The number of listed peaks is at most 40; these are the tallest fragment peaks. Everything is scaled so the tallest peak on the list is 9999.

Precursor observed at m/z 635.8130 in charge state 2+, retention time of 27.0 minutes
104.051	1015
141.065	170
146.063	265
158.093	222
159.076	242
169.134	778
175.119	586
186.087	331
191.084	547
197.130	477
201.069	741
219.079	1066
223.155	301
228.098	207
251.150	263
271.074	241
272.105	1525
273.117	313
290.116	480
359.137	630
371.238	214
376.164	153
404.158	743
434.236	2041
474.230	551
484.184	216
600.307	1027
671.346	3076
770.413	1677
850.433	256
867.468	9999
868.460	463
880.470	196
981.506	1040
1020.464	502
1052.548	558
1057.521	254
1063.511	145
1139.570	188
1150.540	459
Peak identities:
175.119	y1
600.307	y6
671.346	y7
770.413	y8
867.468	y9
434.236	y9^2+
981.506	y10
1052.548	y11
1139.570	y12
219.079	b2
290.116	b3
404.158	b4
158.093	y1-17
371.238	y3-18
850.433	y9-17
201.069	b2-18
272.105	b3-18
484.184	b5-17
191.084	a2
376.164	a4
141.065	internal SA-18
159.076	internal SA
169.134	internal PV-28
186.087	internal AN
197.130	internal PV
273.117	internal SAN
104.051	immonium M
Peptide: MSANPVAN[Ammonia-loss]GGTIR (prob. 70%) / something else (prob. 30%)
Neutral mass: 1269.611 Da

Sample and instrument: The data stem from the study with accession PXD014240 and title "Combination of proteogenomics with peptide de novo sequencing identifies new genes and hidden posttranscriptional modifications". This one is from Sordaria macrospora. Enzyme used for proteolysis: trypsin.